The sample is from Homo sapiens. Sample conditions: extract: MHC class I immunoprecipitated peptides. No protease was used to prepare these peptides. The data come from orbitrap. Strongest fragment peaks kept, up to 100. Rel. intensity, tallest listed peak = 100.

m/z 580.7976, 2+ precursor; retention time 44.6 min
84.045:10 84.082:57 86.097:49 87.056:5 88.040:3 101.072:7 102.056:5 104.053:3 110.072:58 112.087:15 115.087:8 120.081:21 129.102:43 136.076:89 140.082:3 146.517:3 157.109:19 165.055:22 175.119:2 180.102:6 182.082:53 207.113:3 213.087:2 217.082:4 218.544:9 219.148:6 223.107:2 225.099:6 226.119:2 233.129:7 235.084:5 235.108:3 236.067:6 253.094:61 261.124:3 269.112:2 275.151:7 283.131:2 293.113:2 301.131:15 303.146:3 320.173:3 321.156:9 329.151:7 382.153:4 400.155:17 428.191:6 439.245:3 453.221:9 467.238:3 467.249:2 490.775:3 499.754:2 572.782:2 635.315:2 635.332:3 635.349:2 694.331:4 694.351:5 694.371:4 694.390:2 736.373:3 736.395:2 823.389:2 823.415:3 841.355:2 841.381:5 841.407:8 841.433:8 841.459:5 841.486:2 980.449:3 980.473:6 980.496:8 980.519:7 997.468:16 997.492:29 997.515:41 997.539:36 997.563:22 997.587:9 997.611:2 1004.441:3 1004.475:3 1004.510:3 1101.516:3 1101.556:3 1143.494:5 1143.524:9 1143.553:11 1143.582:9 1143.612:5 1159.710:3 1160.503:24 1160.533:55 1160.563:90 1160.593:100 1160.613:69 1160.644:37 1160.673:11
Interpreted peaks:
y1+ 182.082
y6+ 694.351
y7+ 841.407
y8+ 1004.475
b2+ 320.173
b3+ 467.238
b5+ 635.332
b6+ 736.373
b7+ 823.415
y2-NH3+ 321.156
b2-NH3+ 303.146
a3+ 439.245
immonium R-NH3 112.087
immonium F 120.081
immonium Y 136.076
Proposed sequence: RYFPATSRY (confident)
Mods: none; Elemental formula: C54H77N15O14; Matched intensity: 16%; Bonds covered: 7 of 8; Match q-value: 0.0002; Protein's organism: Homo sapiens